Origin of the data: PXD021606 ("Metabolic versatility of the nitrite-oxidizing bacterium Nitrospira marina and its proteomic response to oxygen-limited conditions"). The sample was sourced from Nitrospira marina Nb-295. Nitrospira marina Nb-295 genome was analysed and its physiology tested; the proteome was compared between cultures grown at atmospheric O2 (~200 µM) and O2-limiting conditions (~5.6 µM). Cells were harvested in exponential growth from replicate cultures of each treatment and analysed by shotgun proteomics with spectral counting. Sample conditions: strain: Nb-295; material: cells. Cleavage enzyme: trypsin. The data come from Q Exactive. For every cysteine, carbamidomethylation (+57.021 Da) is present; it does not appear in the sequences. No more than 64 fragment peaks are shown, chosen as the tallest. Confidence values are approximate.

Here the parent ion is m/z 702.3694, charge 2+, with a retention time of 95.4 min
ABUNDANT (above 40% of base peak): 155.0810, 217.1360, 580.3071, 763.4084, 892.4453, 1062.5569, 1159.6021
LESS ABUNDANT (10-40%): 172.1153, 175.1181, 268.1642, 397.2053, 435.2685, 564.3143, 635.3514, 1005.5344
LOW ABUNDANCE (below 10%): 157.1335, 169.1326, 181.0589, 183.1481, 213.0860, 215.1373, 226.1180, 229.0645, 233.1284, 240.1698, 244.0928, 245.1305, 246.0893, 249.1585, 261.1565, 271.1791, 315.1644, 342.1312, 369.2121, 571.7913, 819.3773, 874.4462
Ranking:
1. MIPGLEQAEFLR [confident]
Elemental formula: C63H102N16O18S; Theoretical neutral mass: 1402.7279 Da; Mass error: -2.6 ppm; Share of listed intensity explained: 84%; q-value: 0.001; From protein: Methylenetetrahydrofolate--tRNA-(uracil-5-)-methyltransferase TrmFO (trmFO, A0A0K2G6Q1); Position in protein: 295-306; Neutral mass: 1402.724 Da; Residues whose order the peaks leave open: M1-I2, F10-L11
Labelled peaks: {"175.1181": "y1 +R", "435.2685": "y3 +FL", "564.3143": "y4 +E", "635.3514": "y5 +A", "763.4084": "y6 +Q", "892.4453": "y7 +E", "1005.5344": "y8 +L", "1062.5569": "y9 +G", "1159.6021": "y10 +P", "580.3071": "y10 2+", "245.1305": "b2 +MI", "271.1791": "y2-NH3", "874.4462": "y7-H2O", "571.7913": "y10-NH3 2+", "217.1360": "a2", "155.0810": "internal PG", "261.1565": "internal FL", "268.1642": "internal IPG", "397.2053": "internal PGLE"}